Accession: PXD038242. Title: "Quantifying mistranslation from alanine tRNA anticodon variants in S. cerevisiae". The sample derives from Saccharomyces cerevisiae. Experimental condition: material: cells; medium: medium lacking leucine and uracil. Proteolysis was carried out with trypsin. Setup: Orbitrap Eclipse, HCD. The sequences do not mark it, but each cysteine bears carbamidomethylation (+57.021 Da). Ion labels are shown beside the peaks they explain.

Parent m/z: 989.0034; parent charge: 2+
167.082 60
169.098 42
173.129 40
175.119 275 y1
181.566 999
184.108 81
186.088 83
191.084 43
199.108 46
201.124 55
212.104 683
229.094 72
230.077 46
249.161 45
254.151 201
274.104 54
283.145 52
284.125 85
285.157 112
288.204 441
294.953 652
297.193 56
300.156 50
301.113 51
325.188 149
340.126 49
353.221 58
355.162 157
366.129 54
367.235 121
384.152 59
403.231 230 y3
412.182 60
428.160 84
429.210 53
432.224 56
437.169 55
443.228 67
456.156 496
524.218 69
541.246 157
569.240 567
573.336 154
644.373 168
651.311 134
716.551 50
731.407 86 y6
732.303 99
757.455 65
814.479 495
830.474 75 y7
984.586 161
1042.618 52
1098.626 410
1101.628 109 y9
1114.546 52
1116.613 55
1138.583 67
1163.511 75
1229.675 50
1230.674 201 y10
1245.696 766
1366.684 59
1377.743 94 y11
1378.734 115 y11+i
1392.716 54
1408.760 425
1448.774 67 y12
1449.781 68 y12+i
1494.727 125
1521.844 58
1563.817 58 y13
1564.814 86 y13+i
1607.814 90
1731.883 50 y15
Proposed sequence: GSTPADAFETK(+42.01)VTNIIDR
Match confidence: highly likely, 90%
PTMs: acetylation on K11 | Mass error: +3.6 ppm | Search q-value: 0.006 | Cleavage: one end was not made by the enzyme